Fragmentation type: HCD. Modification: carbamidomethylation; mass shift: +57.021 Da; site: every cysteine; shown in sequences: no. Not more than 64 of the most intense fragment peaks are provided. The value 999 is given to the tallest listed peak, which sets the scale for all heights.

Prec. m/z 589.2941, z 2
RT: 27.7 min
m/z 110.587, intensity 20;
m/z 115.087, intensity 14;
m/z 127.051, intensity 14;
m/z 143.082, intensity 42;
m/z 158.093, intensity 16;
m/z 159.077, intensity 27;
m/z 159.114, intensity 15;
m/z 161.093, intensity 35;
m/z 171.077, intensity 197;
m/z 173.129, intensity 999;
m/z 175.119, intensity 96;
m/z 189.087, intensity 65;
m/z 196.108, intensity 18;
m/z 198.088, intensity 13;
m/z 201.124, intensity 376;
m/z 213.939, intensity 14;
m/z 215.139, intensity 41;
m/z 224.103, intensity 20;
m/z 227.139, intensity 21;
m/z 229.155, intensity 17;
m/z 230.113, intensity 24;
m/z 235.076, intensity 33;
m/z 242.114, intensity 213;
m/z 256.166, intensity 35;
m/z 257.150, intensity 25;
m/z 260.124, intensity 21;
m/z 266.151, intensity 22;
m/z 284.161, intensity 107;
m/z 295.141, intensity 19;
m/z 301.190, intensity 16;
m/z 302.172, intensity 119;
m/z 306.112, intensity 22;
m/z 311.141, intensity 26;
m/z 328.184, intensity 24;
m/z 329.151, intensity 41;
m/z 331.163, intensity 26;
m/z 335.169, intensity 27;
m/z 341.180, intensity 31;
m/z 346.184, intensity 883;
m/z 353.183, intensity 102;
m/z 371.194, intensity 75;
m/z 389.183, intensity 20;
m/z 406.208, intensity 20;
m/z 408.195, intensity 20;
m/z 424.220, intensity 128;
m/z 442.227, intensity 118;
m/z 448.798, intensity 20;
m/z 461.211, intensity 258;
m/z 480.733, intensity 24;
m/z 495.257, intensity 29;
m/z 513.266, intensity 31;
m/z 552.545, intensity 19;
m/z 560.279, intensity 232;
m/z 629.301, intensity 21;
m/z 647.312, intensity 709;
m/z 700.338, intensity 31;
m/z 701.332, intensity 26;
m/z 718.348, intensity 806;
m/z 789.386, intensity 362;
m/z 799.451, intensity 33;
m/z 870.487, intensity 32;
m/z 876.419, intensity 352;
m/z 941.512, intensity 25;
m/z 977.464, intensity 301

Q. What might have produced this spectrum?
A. SLTSAASVDGNR
Probability correct: 99%

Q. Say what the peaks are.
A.
115.087 internal-AA-CO
143.082 internal-AA
158.093 y1-NH3
159.077 internal-SA
161.093 internal-TS-CO
171.077 internal-TS-H2O
173.129 a2
175.119 y1
189.087 internal-TS
201.124 b2
215.139 internal-LT
230.113 internal-SAA
242.114 internal-TSA-H2O
260.124 internal-TSA
284.161 b3-H2O
302.172 b3
331.163 internal-TSAA
346.184 y3
371.194 b4-H2O
442.227 b5-H2O
461.211 y4
513.266 b6-H2O
560.279 y5
629.301 y6-H2O
647.312 y6
700.338 y7-H2O
718.348 y7
789.386 y8
876.419 y9
977.464 y10

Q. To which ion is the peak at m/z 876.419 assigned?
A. The m/z 876.419 peak is y9, meaning the last 9 residues (SAASVDGNR), charge 1+.